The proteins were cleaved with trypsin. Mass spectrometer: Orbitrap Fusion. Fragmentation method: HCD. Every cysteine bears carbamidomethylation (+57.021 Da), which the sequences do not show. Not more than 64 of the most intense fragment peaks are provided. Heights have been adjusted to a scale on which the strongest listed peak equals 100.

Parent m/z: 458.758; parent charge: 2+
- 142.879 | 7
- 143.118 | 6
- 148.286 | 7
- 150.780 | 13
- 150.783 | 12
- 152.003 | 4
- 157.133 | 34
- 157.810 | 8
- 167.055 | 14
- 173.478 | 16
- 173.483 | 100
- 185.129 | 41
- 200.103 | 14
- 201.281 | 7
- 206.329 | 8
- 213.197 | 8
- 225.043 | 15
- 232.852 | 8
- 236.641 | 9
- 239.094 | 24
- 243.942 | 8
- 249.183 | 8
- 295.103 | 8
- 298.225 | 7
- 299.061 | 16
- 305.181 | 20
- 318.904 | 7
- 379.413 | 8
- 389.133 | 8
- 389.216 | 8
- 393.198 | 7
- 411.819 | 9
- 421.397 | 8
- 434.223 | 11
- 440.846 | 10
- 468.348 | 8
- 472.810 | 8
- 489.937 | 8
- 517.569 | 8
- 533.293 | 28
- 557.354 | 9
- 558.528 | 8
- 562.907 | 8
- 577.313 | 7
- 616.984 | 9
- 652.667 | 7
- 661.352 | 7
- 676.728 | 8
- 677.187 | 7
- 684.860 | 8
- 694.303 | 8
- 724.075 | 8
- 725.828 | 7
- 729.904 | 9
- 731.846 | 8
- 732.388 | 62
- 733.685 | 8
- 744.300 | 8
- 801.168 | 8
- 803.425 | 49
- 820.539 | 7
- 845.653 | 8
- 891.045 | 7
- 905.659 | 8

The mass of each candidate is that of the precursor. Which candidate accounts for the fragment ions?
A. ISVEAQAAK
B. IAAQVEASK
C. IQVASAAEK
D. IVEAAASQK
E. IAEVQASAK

The peptide is IAAQVEASK (B). Looking at matched b and y ions, we get 1 for A, 7 for B, 1 for C, 1 for D and 4 for E.

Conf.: 99%
Ions assigned: 732.388 -> y7 | 803.425 -> y8 | 185.129 -> b2 | 157.133 -> a2 | 533.293 -> y5 | 305.181 -> y3 | 434.223 -> y4 | 661.352 -> y6